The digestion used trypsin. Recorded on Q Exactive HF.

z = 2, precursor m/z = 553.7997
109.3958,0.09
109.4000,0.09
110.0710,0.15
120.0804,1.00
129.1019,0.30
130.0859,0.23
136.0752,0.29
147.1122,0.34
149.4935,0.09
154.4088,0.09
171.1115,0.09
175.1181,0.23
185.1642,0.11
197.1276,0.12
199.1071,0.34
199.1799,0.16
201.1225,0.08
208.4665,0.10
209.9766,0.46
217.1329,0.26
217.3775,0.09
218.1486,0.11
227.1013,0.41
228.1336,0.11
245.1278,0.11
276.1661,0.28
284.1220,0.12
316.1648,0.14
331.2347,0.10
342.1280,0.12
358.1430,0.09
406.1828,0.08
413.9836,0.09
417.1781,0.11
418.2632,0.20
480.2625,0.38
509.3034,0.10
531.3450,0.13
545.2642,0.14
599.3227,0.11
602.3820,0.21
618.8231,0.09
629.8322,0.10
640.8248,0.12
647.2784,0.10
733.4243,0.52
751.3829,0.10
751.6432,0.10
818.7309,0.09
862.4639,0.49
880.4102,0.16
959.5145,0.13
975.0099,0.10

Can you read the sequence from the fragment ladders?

With a charge of 2+, the precursor at m/z 553.7997 amounts to 1105.585 Da as a neutral molecule.

In the y series, reading runs from the C-terminus and begins at water plus a proton (19.018):
y1 147.1122: +128.0944 = K
y2 218.1486: +71.0364 = A
y3 331.2347: +113.0861 = L/I
y4 418.2632: +87.0285 = S
y5 531.3450: +113.0818 = L/I
y6 602.3820: +71.0370 = A
y7 733.4243: +131.0423 = M
y8 862.4639: +129.0396 = E
y9 959.5145: +97.0506 = P
Delta mass, final y ion to intact peptide (MH+): 147.08 = F

Result: FPEMALSLAK, 1105.584 Da (calculated). Caveat: nothing in these steps tells L from I.

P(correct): 99%
Ions assigned: [(120.0804, "imm(F)"), (129.1019, "y1-H2O+"), (130.0859, "y1-NH3+"), (147.1122, "y1+"), (199.1071, "int PE-CO"), (201.1225, "y2-NH3+"), (217.1329, "a2+"), (218.1486, "y2+"), (227.1013, "int PE"), (245.1278, "b2+"), (316.1648, "int MAL"), (331.2347, "y3+"), (358.1430, "int PEM"), (418.2632, "y4+"), (480.2625, "y9++"), (531.3450, "y5+"), (602.3820, "y6+"), (733.4243, "y7+"), (862.4639, "y8+"), (959.5145, "y9+")]